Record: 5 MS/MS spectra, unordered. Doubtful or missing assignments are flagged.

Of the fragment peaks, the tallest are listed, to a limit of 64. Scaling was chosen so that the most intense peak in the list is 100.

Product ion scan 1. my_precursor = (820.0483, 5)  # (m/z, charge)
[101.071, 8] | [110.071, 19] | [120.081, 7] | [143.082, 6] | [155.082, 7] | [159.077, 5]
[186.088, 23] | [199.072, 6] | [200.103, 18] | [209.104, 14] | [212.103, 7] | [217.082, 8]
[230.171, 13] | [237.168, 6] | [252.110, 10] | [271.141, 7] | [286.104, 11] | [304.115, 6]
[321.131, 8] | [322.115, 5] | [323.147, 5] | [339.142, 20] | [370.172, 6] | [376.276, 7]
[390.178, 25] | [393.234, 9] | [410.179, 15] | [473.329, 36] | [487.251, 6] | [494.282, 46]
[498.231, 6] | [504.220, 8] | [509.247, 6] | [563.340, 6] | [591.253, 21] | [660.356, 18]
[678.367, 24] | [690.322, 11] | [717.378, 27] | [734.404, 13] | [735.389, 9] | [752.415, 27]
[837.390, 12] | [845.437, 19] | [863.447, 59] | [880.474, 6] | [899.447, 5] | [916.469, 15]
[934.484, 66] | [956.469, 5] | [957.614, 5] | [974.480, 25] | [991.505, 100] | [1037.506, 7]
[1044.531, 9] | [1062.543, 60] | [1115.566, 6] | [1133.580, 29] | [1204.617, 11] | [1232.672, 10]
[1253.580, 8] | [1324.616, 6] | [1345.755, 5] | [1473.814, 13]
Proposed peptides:
1. [TMT6plex]-LK[TMT6plex]AADC[Carbamidomethyl]DLQITNAQTK[TMT6plex]EEYTDDNALIPK[TMT6plex] as its M+1 isotope [0.60]
2. [TMT6plex]-LK[TMT6plex]AADC[Carbamidomethyl]DLQITN[Deamidated]AQTK[TMT6plex]EEYTDDNALIPK[TMT6plex] [0.15]
3. [TMT6plex]-LK[TMT6plex]AADC[Carbamidomethyl]DLQITNAQTK[TMT6plex]EEYTDDN[Deamidated]ALIPK[TMT6plex] [0.05]
Either deamidation, or the instrument picked a heavier isotope.
Taxon: Homo sapiens
Labelled peaks (top candidate):
[101.071, 8] "immonium Q" | [110.071, 19] "n/a" | [120.081, 7] "n/a" | [143.082, 6] "n/a" | [155.082, 7] "n/a" | [159.077, 5] "n/a"
[186.088, 23] "n/a" | [199.072, 6] "n/a" | [200.103, 18] "n/a" | [209.104, 14] "n/a" | [212.103, 7] "n/a" | [217.082, 8] "n/a"
[230.171, 13] "tag ion" | [237.168, 6] "y(2)++" | [252.110, 10] "n/a" | [271.141, 7] "n/a" | [286.104, 11] "n/a" | [304.115, 6] "n/a"
[321.131, 8] "n/a" | [322.115, 5] "n/a" | [323.147, 5] "n/a" | [339.142, 20] "n/a" | [370.172, 6] "n/a" | [376.276, 7] "y(1)+"
[390.178, 25] "n/a" | [393.234, 9] "n/a" | [410.179, 15] "n/a" | [473.329, 36] "y(2)+" | [487.251, 6] "n/a" | [494.282, 46] "n/a"
[498.231, 6] "n/a" | [504.220, 8] "n/a" | [509.247, 6] "n/a" | [563.340, 6] "n/a" | [591.253, 21] "n/a" | [660.356, 18] "n/a"
[678.367, 24] "n/a" | [690.322, 11] "n/a" | [717.378, 27] "n/a" | [734.404, 13] "n/a" | [735.389, 9] "n/a" | [752.415, 27] "n/a"
[837.390, 12] "n/a" | [845.437, 19] "n/a" | [863.447, 59] "n/a" | [880.474, 6] "n/a" | [899.447, 5] "n/a" | [916.469, 15] "n/a"
[934.484, 66] "n/a" | [956.469, 5] "n/a" | [957.614, 5] "b(5)+" | [974.480, 25] "n/a" | [991.505, 100] "n/a" | [1037.506, 7] "n/a"
[1044.531, 9] "n/a" | [1062.543, 60] "n/a" | [1115.566, 6] "n/a" | [1133.580, 29] "n/a" | [1204.617, 11] "n/a" | [1232.672, 10] "b(7)+"
[1253.580, 8] "n/a" | [1324.616, 6] "n/a" | [1345.755, 5] "b(8)+" | [1473.814, 13] "b(9)+"

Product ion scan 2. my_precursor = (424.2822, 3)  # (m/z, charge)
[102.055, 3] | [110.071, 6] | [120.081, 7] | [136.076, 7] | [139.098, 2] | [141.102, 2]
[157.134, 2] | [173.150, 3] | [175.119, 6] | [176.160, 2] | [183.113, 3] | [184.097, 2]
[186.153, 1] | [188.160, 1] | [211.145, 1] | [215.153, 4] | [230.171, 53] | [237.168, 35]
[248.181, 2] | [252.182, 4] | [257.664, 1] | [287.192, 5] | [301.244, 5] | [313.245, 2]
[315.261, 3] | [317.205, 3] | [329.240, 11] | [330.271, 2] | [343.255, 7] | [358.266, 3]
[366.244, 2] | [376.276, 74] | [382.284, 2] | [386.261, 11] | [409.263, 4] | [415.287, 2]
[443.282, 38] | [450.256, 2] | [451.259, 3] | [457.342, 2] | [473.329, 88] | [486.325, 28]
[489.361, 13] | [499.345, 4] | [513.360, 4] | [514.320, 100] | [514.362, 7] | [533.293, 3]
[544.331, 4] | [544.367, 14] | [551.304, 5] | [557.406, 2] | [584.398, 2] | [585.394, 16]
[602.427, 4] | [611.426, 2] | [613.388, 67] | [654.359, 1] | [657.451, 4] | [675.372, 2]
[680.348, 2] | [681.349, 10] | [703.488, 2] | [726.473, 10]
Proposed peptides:
1. [TMT6plex]-VNAVIAPK[TMT6plex] as its M+1 isotope [0.99]
Formula: C53[13C]8H106N12[15N]2O14; Taxon: Homo sapiens
Labelled peaks:
[102.055, 3] "n/a" | [110.071, 6] "n/a" | [120.081, 7] "n/a" | [136.076, 7] "n/a" | [139.098, 2] "n/a" | [141.102, 2] "n/a"
[157.134, 2] "n/a" | [173.150, 3] "n/a" | [175.119, 6] "n/a" | [176.160, 2] "n/a" | [183.113, 3] "n/a" | [184.097, 2] "n/a"
[186.153, 1] "n/a" | [188.160, 1] "n/a" | [211.145, 1] "n/a" | [215.153, 4] "n/a" | [230.171, 53] "tag ion" | [237.168, 35] "y(2)++"
[248.181, 2] "n/a" | [252.182, 4] "n/a" | [257.664, 1] "n/a" | [287.192, 5] "n/a" | [301.244, 5] "a(1)+" | [313.245, 2] "n/a"
[315.261, 3] "n/a" | [317.205, 3] "n/a" | [329.240, 11] "b(1)+" | [330.271, 2] "n/a" | [343.255, 7] "n/a" | [358.266, 3] "y(1)-H2O+"
[366.244, 2] "n/a" | [376.276, 74] "y(1)+" | [382.284, 2] "n/a" | [386.261, 11] "n/a" | [409.263, 4] "n/a" | [415.287, 2] "a(2)+"
[443.282, 38] "b(2)+" | [450.256, 2] "n/a" | [451.259, 3] "n/a" | [457.342, 2] "n/a" | [473.329, 88] "y(2)+" | [486.325, 28] "a(3)+"
[489.361, 13] "n/a" | [499.345, 4] "n/a" | [513.360, 4] "n/a" | [514.320, 100] "b(3)+" | [514.362, 7] "n/a" | [533.293, 3] "n/a"
[544.331, 4] "n/a" | [544.367, 14] "y(3)+" | [551.304, 5] "n/a" | [557.406, 2] "n/a" | [584.398, 2] "n/a" | [585.394, 16] "a(4)+"
[602.427, 4] "n/a" | [611.426, 2] "n/a" | [613.388, 67] "b(4)+" | [654.359, 1] "n/a" | [657.451, 4] "y(4)+" | [675.372, 2] "n/a"
[680.348, 2] "n/a" | [681.349, 10] "n/a" | [703.488, 2] "n/a" | [726.473, 10] "b(5)+"

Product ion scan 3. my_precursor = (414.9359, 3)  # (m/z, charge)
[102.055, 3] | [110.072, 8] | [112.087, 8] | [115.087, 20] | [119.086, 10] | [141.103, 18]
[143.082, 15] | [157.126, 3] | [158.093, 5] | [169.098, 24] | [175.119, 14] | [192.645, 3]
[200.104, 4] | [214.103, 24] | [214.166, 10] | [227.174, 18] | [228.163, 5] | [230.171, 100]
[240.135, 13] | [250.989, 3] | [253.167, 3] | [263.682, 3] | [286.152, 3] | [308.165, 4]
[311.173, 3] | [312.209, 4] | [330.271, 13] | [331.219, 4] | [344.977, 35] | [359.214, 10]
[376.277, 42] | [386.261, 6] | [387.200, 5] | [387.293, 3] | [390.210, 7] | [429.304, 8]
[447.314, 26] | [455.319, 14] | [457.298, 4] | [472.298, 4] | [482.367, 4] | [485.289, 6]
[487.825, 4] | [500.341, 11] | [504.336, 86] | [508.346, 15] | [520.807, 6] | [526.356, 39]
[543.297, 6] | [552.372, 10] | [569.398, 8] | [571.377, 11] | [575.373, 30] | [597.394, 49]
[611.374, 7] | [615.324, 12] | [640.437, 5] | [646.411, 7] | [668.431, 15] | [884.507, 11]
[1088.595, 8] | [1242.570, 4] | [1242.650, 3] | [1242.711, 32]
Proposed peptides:
1. K[TMT6plex]PAAAAGAK[TMT6plex] [0.95]
Formula: C50[13C]8H101N13[15N]2O14; Precursor mass error: -0.2 ppm; Taxon: Homo sapiens
Labelled peaks:
[102.055, 3] "n/a" | [110.072, 8] "n/a" | [112.087, 8] "n/a" | [115.087, 20] "n/a" | [119.086, 10] "n/a" | [141.103, 18] "n/a"
[143.082, 15] "n/a" | [157.126, 3] "n/a" | [158.093, 5] "n/a" | [169.098, 24] "n/a" | [175.119, 14] "n/a" | [192.645, 3] "n/a"
[200.104, 4] "internal-AAG" | [214.103, 24] "n/a" | [214.166, 10] "n/a" | [227.174, 18] "n/a" | [228.163, 5] "b(2)++" | [230.171, 100] "tag ion"
[240.135, 13] "internal-PAA" | [250.989, 3] "n/a" | [253.167, 3] "n/a" | [263.682, 3] "b(3)++" | [286.152, 3] "n/a" | [308.165, 4] "n/a"
[311.173, 3] "internal-PAAA" | [312.209, 4] "n/a" | [330.271, 13] "a(1)+" | [331.219, 4] "n/a" | [344.977, 35] "n/a" | [359.214, 10] "n/a"
[376.277, 42] "y(1)+" | [386.261, 6] "n/a" | [387.200, 5] "n/a" | [387.293, 3] "n/a" | [390.210, 7] "n/a" | [429.304, 8] "y(2)-H2O+"
[447.314, 26] "y(2)+" | [455.319, 14] "b(2)+" | [457.298, 4] "n/a" | [472.298, 4] "n/a" | [482.367, 4] "n/a" | [485.289, 6] "n/a"
[487.825, 4] "n/a" | [500.341, 11] "n/a" | [504.336, 86] "y(3)+" | [508.346, 15] "b(3)-H2O+" | [520.807, 6] "n/a" | [526.356, 39] "b(3)+"
[543.297, 6] "n/a" | [552.372, 10] "n/a" | [569.398, 8] "a(4)+" | [571.377, 11] "n/a" | [575.373, 30] "y(4)+" | [597.394, 49] "b(4)+"
[611.374, 7] "n/a" | [615.324, 12] "n/a" | [640.437, 5] "a(5)+" | [646.411, 7] "y(5)+" | [668.431, 15] "b(5)+" | [884.507, 11] "n/a"
[1088.595, 8] "n/a" | [1242.570, 4] "n/a" | [1242.650, 3] "n/a" | [1242.711, 32] "n/a"

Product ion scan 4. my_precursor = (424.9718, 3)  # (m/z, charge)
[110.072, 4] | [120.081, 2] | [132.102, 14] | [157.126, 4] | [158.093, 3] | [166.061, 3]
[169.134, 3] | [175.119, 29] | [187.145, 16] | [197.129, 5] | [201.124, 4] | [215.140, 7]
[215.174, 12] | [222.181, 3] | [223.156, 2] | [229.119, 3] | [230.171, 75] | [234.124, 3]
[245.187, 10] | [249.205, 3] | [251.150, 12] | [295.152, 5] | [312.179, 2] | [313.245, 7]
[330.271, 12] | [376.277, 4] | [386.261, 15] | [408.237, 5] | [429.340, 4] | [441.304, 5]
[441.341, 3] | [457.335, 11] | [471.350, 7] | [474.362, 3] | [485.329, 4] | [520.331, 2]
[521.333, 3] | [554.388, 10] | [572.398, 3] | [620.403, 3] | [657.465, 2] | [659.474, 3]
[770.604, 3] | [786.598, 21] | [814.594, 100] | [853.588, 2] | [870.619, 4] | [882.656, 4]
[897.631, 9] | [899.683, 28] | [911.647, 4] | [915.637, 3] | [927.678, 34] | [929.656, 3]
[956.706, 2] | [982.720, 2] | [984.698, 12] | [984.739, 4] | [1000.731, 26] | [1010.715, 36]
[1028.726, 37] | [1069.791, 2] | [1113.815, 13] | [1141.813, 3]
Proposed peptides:
1. K[TMT6plex]VK[TMT6plex]LTLL [0.45]
2. K[TMT6plex]VK[TMT6plex]ITLI [0.45]
Mass alone cannot separate the I and L versions.
Labelled peaks (top candidate):
[110.072, 4] "n/a" | [120.081, 2] "n/a" | [132.102, 14] "y(1)+" | [157.126, 4] "n/a" | [158.093, 3] "n/a" | [166.061, 3] "n/a"
[169.134, 3] "n/a" | [175.119, 29] "n/a" | [187.145, 16] "internal-LT-CO" | [197.129, 5] "internal-LT-H2O" | [201.124, 4] "n/a" | [215.140, 7] "internal-LT"
[215.174, 12] "n/a" | [222.181, 3] "n/a" | [223.156, 2] "n/a" | [229.119, 3] "n/a" | [230.171, 75] "tag ion" | [234.124, 3] "n/a"
[245.187, 10] "y(2)+" | [249.205, 3] "n/a" | [251.150, 12] "n/a" | [295.152, 5] "n/a" | [312.179, 2] "n/a" | [313.245, 7] "n/a"
[330.271, 12] "a(1)+" | [376.277, 4] "n/a" | [386.261, 15] "n/a" | [408.237, 5] "n/a" | [429.340, 4] "a(2)+" | [441.304, 5] "y(4)-H2O+"
[441.341, 3] "n/a" | [457.335, 11] "b(2)+" | [471.350, 7] "internal-K[TMT6plex]L" | [474.362, 3] "n/a" | [485.329, 4] "n/a" | [520.331, 2] "n/a"
[521.333, 3] "n/a" | [554.388, 10] "internal-K[TMT6plex]LT-H2O" | [572.398, 3] "internal-K[TMT6plex]LT" | [620.403, 3] "n/a" | [657.465, 2] "n/a" | [659.474, 3] "n/a"
[770.604, 3] "n/a" | [786.598, 21] "a(3)+" | [814.594, 100] "b(3)+" | [853.588, 2] "n/a" | [870.619, 4] "n/a" | [882.656, 4] "n/a"
[897.631, 9] "y(6)-H2O+" | [899.683, 28] "a(4)+" | [911.647, 4] "n/a" | [915.637, 3] "n/a" | [927.678, 34] "b(4)+" | [929.656, 3] "n/a"
[956.706, 2] "n/a" | [982.720, 2] "n/a" | [984.698, 12] "n/a" | [984.739, 4] "n/a" | [1000.731, 26] "a(5)+" | [1010.715, 36] "b(5)-H2O+"
[1028.726, 37] "b(5)+" | [1069.791, 2] "n/a" | [1113.815, 13] "a(6)+" | [1141.813, 3] "b(6)+"

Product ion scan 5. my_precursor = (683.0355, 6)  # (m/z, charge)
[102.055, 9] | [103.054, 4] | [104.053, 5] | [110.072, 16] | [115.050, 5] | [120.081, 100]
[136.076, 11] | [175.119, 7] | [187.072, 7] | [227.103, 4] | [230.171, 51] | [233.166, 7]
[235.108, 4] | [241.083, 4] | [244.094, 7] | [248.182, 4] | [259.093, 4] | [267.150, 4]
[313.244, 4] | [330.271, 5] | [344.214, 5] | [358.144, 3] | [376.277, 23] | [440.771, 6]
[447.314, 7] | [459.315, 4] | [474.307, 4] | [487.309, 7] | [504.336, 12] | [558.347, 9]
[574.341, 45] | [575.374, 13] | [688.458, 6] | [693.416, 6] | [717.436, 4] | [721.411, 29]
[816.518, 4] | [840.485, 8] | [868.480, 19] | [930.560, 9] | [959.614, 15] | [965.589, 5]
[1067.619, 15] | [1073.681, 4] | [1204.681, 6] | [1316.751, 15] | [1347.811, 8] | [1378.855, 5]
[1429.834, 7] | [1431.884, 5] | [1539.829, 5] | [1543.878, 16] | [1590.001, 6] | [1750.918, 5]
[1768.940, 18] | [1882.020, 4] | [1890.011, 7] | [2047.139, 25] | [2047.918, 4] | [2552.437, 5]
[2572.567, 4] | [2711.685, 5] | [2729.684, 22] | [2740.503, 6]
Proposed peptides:
1. [TMT6plex]-KTDFFIGGEEGMAEK[TMT6plex]LITQTFSHHNQLAQK[TMT6plex] [0.55]
2. K[TMT6plex]TDFFIGGEEGMAEK[TMT6plex]LITQTFSHHNQLAQK[TMT6plex] [0.45]
The site of the modification is ambiguous.
Taxon: Homo sapiens
Labelled peaks (top candidate):
[102.055, 9] "immonium E" | [103.054, 4] "n/a" | [104.053, 5] "immonium M" | [110.072, 16] "immonium H" | [115.050, 5] "internal-GG" | [120.081, 100] "immonium F"
[136.076, 11] "n/a" | [175.119, 7] "n/a" | [187.072, 7] "internal-GE" | [227.103, 4] "n/a" | [230.171, 51] "tag ion" | [233.166, 7] "n/a"
[235.108, 4] "internal-FS" | [241.083, 4] "internal-EE-H2O" | [244.094, 7] "internal-GGE" | [248.182, 4] "n/a" | [259.093, 4] "internal-EE" | [267.150, 4] "n/a"
[313.244, 4] "n/a" | [330.271, 5] "a(1)+" | [344.214, 5] "n/a" | [358.144, 3] "n/a" | [376.277, 23] "y(1)+" | [440.771, 6] "n/a"
[447.314, 7] "n/a" | [459.315, 4] "b(2)+" | [474.307, 4] "n/a" | [487.309, 7] "y(2)-NH3+" | [504.336, 12] "y(2)+" | [558.347, 9] "y(3)-NH3+"
[574.341, 45] "b(3)+" | [575.374, 13] "y(3)+" | [688.458, 6] "y(4)+" | [693.416, 6] "a(4)+" | [717.436, 4] "n/a" | [721.411, 29] "b(4)+"
[816.518, 4] "y(5)+" | [840.485, 8] "a(5)+" | [868.480, 19] "b(5)+" | [930.560, 9] "y(6)+" | [959.614, 15] "n/a" | [965.589, 5] "n/a"
[1067.619, 15] "y(7)+" | [1073.681, 4] "n/a" | [1204.681, 6] "y(8)+" | [1316.751, 15] "n/a" | [1347.811, 8] "n/a" | [1378.855, 5] "n/a"
[1429.834, 7] "n/a" | [1431.884, 5] "n/a" | [1539.829, 5] "y(11)+" | [1543.878, 16] "n/a" | [1590.001, 6] "n/a" | [1750.918, 5] "y(13)-H2O+"
[1768.940, 18] "y(13)+" | [1882.020, 4] "y(14)+" | [1890.011, 7] "n/a" | [2047.139, 25] "n/a" | [2047.918, 4] "n/a" | [2552.437, 5] "y(18)+"
[2572.567, 4] "n/a" | [2711.685, 5] "n/a" | [2729.684, 22] "n/a" | [2740.503, 6] "y(20)+"

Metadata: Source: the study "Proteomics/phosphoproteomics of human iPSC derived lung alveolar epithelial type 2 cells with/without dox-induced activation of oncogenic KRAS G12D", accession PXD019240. The sample derives from Homo sapiens. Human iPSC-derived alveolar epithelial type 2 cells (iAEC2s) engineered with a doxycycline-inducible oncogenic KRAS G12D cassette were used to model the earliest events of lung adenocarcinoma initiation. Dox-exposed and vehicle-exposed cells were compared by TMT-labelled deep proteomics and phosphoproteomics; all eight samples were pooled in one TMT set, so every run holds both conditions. The proteins underwent trypsin digestion. The data come from Q Exactive HF-X. Processing: isotope clusters collapsed and converted to charge 1; other peaks left as measured.